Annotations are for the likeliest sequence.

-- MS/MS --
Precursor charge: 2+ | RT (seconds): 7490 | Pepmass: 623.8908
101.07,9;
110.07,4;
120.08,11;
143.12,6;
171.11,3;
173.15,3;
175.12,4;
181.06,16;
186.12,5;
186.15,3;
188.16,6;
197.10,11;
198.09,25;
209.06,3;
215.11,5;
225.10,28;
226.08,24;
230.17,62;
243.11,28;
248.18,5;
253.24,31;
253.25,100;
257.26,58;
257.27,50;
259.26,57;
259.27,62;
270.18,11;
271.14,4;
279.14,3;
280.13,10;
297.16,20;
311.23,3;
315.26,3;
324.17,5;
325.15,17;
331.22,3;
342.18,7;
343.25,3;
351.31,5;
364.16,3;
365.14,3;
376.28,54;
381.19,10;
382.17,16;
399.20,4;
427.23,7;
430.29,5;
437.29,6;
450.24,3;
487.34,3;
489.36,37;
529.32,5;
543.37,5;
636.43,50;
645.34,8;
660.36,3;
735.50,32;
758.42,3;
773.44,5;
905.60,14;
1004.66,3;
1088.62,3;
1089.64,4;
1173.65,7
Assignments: 376.28 (y(1)) | 489.36 (y(2)) | 636.43 (y(3)) | 735.50 (y(4)) | 905.60 (y(6)) | 1004.66 (y(7)) | 243.11 (b(2)) | 342.18 (b(3)) | 399.20 (b(4)) | 758.42 (b(7)) | 225.10 (b(2)-H2O) | 226.08 (b(2)-NH3) | 324.17 (b(3)-H2O) | 325.15 (b(3)-NH3) | 381.19 (b(4)-H2O) | 382.17 (b(4)-NH3) | 101.07 (a(1)) | 215.11 (a(2)) | 270.18 (int(VGI)) | 271.14 (int(NVG)) | 120.08 (immonium F) | 230.17 (whole tag)
Best candidate: QNVGIVFLK(+229.16)
Chance of being right: 0.99
Modifications: a TMT 6/10/11-plex tag on K9
Mass error: +1.8 ppm
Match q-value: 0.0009
Residues whose order the peaks leave open: Q1-N2

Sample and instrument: The sample comes from Mytilus galloprovincialis. Experimental condition: material: oocytes; multiplexed conditions: seawater control, DMSO 1.5 M, ethylene glycol 1.5 M, each cryoprotectant with flash freezing or monitored slow freezing; fraction: 6. The digestion used trypsin. Run on LTQ Orbitrap Elite.